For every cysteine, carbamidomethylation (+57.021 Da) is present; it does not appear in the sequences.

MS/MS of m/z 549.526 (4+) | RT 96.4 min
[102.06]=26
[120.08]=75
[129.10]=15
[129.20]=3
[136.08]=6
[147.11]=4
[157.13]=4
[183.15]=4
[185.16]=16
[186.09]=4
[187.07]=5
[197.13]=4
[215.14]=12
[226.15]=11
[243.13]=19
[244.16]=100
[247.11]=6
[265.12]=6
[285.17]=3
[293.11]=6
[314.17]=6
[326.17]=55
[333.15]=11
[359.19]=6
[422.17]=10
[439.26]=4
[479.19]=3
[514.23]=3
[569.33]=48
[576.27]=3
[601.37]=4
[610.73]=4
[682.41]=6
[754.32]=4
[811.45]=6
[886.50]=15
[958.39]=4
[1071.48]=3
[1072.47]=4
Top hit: EYFGQFGEIEAIELPIDPK (confidence 99%)
PTMs: none | Molecular formula: C103H151N21O32 | Calculated monoisotopic mass: 2194.0834 Da | Backbone bonds with an ion: 9 of 18 | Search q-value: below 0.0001 | Protein match: Heterogeneous nuclear ribonucleoprotein A/B (Hnrnpab, Q99020) | Residues: 177-195 | Taxon: Mus musculus | Precursor neutral mass: 2194.075 Da
Identified fragments: 147.11 (y1); 244.16 (y2); 359.19 (y3); 569.33 (y5); 285.17 (y5^2+); 682.41 (y6); 811.45 (y7); 293.11 (b2); 958.39 (b8); 1071.48 (b9); 129.10 (y1-H2O); 226.15 (y2-H2O); 422.17 (b3-H2O); 479.19 (b4-H2O); 754.32 (b6-H2O); 102.06 (a1); 265.12 (a2); 186.09 (int GQ); 187.07 (int GE); 215.14 (int EI-CO); 243.13 (int EI); 314.17 (int IEA); 326.17 (int PID); 333.15 (int FGQ); 439.26 (int LPID); 120.08 (Imm-F); 136.08 (Imm-Y)

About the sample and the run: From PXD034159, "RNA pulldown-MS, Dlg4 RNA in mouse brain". The sample was sourced from Mus musculus. Experimental condition: material: brain lysate; extract: RNA pulldown eluate (biotin elution). Enzyme: trypsin. Spectra from Q Exactive HF.